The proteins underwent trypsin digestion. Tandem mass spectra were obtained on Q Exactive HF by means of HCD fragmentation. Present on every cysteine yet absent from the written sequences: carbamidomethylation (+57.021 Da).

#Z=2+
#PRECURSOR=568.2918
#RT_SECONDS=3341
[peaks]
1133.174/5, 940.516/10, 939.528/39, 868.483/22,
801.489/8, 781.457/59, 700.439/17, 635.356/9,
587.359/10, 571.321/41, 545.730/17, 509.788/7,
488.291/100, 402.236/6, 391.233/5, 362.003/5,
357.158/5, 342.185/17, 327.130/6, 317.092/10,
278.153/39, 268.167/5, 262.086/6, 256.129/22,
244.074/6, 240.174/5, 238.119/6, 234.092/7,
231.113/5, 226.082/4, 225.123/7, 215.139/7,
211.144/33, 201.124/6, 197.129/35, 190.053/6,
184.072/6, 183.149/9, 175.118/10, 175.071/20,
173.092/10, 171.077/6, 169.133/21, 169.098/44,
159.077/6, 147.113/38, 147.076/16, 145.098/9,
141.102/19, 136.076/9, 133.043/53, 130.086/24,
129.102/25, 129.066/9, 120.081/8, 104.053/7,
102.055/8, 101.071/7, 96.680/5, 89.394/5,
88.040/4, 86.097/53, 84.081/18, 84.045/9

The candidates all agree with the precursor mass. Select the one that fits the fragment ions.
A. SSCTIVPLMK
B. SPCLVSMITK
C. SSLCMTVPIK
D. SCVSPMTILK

Answer: A (SSCTIVPLMK). Counting the matched b and y ions gives 8 for A, 1 for B, 2 for C and 1 for D.

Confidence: 99%
Fragment matches:
147.113 y1
278.153 y2
391.233 y3
488.291 y4
587.359 y5
700.439 y6
801.489 y7
175.071 b2
129.102 y1-H2O
130.086 y1-NH3
317.092 b3-H2O
147.076 a2
342.185 internal PLM
84.081 immonium K-NH3
86.097 immonium L/I
104.053 immonium M
133.043 immonium C(cam)